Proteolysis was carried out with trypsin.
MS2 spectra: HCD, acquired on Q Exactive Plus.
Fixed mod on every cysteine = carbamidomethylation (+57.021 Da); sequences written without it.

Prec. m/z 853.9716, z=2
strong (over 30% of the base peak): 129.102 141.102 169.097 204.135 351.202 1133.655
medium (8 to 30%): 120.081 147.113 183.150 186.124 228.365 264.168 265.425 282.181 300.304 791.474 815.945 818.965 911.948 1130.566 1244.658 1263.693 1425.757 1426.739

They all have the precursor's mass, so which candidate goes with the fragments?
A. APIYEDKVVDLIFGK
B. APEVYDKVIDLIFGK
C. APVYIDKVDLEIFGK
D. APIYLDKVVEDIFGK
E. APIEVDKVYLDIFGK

A = APIYEDKVVDLIFGK. Count of matched b and y ions: 9 for A, 5 for B, 4 for C, 6 for D and 6 for E.

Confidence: near certain, 99%
Matched peaks:
mz,ion
147.113,y1
204.135,y2
351.202,y3
791.474,y7
1133.655,y10
1425.757,y12
169.097,b2
282.181,b3
1130.566,b10
129.102,y1-H2O
186.124,y2-H2O
264.168,b3-H2O
141.102,a2
120.081,immonium F